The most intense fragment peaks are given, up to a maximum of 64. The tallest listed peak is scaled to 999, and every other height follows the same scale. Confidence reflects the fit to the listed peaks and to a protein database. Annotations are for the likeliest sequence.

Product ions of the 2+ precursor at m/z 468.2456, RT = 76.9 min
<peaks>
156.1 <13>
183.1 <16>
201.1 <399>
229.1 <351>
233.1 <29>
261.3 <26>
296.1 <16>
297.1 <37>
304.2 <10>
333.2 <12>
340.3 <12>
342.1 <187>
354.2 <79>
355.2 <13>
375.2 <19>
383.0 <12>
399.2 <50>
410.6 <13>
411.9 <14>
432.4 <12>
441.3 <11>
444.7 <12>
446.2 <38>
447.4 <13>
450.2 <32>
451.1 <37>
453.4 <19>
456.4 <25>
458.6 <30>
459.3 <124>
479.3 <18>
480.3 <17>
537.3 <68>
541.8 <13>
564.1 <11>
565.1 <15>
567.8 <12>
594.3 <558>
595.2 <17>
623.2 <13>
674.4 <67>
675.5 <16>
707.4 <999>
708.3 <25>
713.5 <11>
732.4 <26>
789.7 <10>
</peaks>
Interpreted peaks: 537.3 [y4]; 594.3 [y5 +G]; 707.4 [y6 +L]; 354.2 [y6²⁺]; 229.1 [b2 +DI]; 342.1 [b3 +L]; 399.2 [b4 +G]; 456.4 [b5 +G]; 201.1 [a2]; 459.3 [prec-H2O²⁺]; 595.2 [y5+i]; 708.3 [y6+i]
Putative peptide: DILGGFE(cam)K
Probability correct: 45%
Lower-ranked matches: DILGGFEK(cam) [30%]; other [25%]
Measured neutral mass: 934.477 Da

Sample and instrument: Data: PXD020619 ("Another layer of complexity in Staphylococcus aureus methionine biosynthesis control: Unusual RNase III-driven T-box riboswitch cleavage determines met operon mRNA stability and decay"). In terms of species, the sample is from Staphylococcus aureus subsp. aureus str. Newman. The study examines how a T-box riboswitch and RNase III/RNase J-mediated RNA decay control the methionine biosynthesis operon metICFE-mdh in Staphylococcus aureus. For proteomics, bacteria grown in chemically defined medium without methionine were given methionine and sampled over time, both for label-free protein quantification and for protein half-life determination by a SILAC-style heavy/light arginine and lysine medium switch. Proteolytic enzyme: trypsin. Fragmentation type: CID. Fragment masses are of low resolution, good to about 0.5 m/z.